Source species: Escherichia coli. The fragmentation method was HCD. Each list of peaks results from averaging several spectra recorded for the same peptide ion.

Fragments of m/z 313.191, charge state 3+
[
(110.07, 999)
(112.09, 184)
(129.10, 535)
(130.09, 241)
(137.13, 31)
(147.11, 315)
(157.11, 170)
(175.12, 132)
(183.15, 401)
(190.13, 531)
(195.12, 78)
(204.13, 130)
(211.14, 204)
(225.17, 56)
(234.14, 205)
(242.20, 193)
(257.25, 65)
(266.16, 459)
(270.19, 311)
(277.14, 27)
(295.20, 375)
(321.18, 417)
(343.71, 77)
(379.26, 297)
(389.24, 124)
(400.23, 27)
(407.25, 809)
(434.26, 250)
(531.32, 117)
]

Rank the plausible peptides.
RLHPLSSK
Est. probability: 99%

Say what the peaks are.
imm H: 110.07
imm R-NH3: 112.09
y1-H2O: 129.10
y1-NH3: 130.09
y1: 147.11
internal PL-CO: 183.15
b3-H2O++: 195.12
b3++: 204.13
internal PL: 211.14
y2: 234.14
a2: 242.20
y5++: 266.16
b2: 270.19
y3: 321.18
b6-H2O++: 343.71
a3: 379.26
b3-H2O: 389.24
b3: 407.25
y4: 434.26
y5: 531.32

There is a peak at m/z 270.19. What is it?
At m/z 270.19 the ion is b2, which denotes the first 2 residues (RL), charge 1+.

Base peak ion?
At m/z 110.07 the ion is imm H, which denotes the immonium ion of histidine.